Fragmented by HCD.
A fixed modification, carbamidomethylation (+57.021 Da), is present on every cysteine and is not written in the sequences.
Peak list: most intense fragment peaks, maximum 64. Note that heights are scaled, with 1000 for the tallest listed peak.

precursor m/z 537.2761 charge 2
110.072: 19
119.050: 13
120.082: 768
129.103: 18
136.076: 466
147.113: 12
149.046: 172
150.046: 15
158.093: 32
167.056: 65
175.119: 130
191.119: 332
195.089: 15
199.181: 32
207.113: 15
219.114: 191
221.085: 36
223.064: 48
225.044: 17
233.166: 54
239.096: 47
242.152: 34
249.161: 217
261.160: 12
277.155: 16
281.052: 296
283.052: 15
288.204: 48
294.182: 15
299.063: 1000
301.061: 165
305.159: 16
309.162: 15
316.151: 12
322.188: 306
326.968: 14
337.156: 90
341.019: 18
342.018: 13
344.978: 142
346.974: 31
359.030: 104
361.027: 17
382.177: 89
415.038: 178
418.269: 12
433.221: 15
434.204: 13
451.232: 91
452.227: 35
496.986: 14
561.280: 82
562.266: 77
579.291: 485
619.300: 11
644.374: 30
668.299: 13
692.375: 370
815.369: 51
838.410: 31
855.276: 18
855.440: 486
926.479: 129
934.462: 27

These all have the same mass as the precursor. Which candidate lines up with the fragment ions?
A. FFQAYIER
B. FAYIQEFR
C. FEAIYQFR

The answer is FAYIQEFR, option B. Matched ions (b and y): 2 for A, 9 for B and 3 for C.

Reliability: near certain
Identified fragments: Imm-F 120.082, Imm-Y 136.076, y1-17 158.093, y1 175.119, a2 191.119, b2 219.114, int IQ 242.152, int YI-28 249.161, int YI 277.155, y2-17 305.159, y2 322.188, b3 382.177, y3-18 433.221, y3-17 434.204, y3 451.232, y4-18 561.280, y4-17 562.266, y4 579.291, y5 692.375, y6-17 838.410, y6 855.440, y7 926.479